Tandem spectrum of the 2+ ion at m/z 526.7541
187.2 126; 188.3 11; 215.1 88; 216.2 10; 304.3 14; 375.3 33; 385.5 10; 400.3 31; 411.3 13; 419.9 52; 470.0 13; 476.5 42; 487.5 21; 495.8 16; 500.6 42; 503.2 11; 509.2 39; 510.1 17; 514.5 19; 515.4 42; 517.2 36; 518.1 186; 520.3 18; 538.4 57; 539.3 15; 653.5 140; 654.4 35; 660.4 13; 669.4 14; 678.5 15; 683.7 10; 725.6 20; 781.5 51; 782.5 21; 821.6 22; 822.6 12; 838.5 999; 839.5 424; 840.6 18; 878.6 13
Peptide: TLGQDYAER (0.99)
Mods: none
Formula: C44H69N13O17
Precursor error: +0.2 ppm
Matched intensity: 87%
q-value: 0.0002
Ions assigned:
y3 375.3
y4 538.4
y5 653.5
y6 781.5
y7 838.5
y7^2 419.9
y8^2 476.5
b2 215.1
b4 400.3
b5 515.4
y7-NH3 821.6
a2 187.2
a5 487.5
prec-H2O^2 518.1
y4 iso1 539.3
y5 iso1 654.4
y6 iso1 782.5
y7-NH3 iso1 822.6
y7 iso1 839.5

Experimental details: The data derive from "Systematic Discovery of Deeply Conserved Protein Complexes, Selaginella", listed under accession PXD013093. The sample material stems from Selaginella moellendorffii. Conditions of this sample: run type: fraction series; material: green tissue; extract: native protein extract, size exclusion chromatography; fraction: SEC fraction 04. enzyme=trypsin. The instrument in this experiment was Orbitrap Fusion Lumos. Fragment masses are of low resolution, good to about 0.5 m/z.